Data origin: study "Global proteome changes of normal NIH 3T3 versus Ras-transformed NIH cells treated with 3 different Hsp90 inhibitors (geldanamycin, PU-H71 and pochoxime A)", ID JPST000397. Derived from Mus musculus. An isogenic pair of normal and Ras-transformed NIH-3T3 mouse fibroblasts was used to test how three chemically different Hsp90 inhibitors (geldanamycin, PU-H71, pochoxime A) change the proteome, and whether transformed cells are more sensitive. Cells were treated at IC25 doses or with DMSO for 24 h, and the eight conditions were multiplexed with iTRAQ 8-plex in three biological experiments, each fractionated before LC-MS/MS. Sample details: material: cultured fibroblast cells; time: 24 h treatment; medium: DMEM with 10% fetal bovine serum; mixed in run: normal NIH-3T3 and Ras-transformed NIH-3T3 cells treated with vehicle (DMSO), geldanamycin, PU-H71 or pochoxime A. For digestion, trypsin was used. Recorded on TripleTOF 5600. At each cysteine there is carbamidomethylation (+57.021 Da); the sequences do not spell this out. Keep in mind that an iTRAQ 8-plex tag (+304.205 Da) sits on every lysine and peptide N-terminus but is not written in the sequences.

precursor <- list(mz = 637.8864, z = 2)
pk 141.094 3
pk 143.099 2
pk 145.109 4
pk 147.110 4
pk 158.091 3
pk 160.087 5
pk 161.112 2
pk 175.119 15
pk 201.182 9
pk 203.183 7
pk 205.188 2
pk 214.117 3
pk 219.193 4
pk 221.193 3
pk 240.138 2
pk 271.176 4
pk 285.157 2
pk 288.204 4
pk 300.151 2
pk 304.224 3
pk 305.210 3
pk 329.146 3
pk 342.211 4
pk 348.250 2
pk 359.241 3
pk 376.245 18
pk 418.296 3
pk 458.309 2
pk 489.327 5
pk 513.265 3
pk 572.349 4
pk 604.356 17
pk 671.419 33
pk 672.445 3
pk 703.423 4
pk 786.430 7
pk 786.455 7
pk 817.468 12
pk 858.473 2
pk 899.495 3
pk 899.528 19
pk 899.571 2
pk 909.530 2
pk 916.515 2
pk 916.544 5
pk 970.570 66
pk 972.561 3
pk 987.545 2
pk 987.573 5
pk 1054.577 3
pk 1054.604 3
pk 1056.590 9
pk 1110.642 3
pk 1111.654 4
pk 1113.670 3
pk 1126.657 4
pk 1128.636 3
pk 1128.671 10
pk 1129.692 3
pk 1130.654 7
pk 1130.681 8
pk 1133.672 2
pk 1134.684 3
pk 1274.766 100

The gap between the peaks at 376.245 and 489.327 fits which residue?
Between the peaks lies a gap of 113.082, matching leucine or isoleucine (L/I), for which the residue mass is 113.084.

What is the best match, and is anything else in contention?
ALDVNVALR, confident, 99%

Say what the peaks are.
158.09 = y1-NH3; 175.12 = y1; 214.12 = internal VN; 271.18 = y2-NH3; 285.16 = internal NVA; 288.20 = y2; 305.21 = whole tag; 329.15 = internal DVN; 342.21 = y3-NH3; 348.25 = a1; 359.24 = y3; 376.25 = b1; 458.31 = y4; 489.33 = b2; 572.35 = y5; 604.36 = b3; 671.42 = y6; 703.42 = b4; 786.46 = y7; 817.47 = b5; 899.53 = y8; 916.54 = b6; 970.57 = b7-NH3; 987.57 = b7; 1274.77 = precursor

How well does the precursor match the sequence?
Calculated m/z 637.8903 implies an error of -6.1 ppm.

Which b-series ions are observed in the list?
b1, b2, b3, b4, b5, b6 and b7.

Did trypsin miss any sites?
No site was missed.

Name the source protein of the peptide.
Retinol-binding protein 1 (Rbp1, Q00915), residues 23 to 31.